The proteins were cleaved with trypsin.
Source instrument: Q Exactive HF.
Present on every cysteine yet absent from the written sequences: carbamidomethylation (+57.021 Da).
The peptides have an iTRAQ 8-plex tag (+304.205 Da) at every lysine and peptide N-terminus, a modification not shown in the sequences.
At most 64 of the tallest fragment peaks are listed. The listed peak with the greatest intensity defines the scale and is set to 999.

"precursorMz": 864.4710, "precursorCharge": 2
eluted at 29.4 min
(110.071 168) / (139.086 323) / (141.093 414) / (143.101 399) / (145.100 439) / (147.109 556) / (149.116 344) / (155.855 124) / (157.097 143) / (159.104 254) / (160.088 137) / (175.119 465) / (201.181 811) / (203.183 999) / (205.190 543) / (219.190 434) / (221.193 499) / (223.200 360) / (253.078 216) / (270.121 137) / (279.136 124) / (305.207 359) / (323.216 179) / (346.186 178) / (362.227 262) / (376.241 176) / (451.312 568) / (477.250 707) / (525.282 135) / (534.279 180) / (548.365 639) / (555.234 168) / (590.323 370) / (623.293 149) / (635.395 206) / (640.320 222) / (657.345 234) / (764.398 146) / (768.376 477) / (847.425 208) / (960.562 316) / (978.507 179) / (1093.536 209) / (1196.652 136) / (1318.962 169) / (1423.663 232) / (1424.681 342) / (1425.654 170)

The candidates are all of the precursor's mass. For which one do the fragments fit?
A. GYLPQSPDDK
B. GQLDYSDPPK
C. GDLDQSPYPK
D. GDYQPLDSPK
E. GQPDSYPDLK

(D)

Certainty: 0.99
Ions assigned: 451.312: y1 | 548.365: y2 | 635.395: y3 | 960.562: y6 | 362.227: b1 | 477.250: b2 | 640.320: b3 | 768.376: b4 | 978.507: b6 | 1093.536: b7 | 847.425: b5-H2O | 305.207: cleaved tag